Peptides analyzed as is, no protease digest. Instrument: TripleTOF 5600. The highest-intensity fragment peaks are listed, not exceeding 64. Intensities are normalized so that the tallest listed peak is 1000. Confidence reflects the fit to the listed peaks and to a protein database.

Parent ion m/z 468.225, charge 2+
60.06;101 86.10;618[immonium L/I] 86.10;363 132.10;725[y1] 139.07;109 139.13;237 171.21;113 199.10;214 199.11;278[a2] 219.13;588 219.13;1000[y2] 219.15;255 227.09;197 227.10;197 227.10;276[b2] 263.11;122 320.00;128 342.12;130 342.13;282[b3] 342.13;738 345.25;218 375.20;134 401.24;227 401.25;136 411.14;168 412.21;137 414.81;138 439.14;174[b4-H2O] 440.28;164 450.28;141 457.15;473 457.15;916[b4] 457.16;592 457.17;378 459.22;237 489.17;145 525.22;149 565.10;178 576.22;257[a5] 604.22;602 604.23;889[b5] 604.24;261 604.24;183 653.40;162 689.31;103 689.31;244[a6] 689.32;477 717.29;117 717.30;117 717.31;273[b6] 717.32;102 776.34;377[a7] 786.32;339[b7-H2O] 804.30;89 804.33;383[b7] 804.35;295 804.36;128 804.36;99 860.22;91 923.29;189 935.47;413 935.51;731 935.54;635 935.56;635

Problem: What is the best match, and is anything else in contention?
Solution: PEDDFLSL
Estimated probability: 0.99
Alternatives: none close

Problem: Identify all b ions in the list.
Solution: b2, b3, b4, b5, b6 and b7.

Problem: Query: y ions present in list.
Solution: y1 and y2.